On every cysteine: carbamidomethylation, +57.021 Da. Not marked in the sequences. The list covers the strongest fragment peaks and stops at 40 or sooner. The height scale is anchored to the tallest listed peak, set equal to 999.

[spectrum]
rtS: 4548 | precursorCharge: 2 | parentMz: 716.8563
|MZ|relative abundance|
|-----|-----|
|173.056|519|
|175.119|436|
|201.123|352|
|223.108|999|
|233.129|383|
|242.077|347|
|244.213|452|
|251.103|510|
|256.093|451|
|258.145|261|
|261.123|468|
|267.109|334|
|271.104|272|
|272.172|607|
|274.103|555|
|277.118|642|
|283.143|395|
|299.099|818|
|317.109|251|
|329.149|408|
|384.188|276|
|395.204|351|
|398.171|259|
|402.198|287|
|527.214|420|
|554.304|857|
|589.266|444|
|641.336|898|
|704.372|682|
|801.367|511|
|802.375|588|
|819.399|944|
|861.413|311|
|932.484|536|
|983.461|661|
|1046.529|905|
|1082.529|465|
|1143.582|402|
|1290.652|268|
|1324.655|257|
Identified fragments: {"175.12": "y1+ +R", "704.37": "y5+", "819.40": "y6+ +D", "932.48": "y7+ +L", "1046.53": "y8+ +N", "274.10": "b3+ +ASD", "802.38": "y6-NH3+", "256.09": "b3-H2O+"}
Putative peptide: ASDLNLDWLTER
How sure: 99%
Also possible: none found
Calculated mass: 1431.6994 Da
Intensity explained: 26%
Protein's organism: Entamoeba histolytica

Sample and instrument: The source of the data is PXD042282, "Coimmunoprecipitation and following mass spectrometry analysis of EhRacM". The specimen is from Entamoeba histolytica HM-1:IMSS. Sample conditions: strain: HM-1:IMSS; material: trophozoites; genotype: empty vector (pEhEx-HA mock); treatment: DSP crosslinking; medium: BIS medium; extract: anti-HA co-immunoprecipitation eluate. The digestion used trypsin. The instrument in this experiment was Orbitrap Fusion Lumos.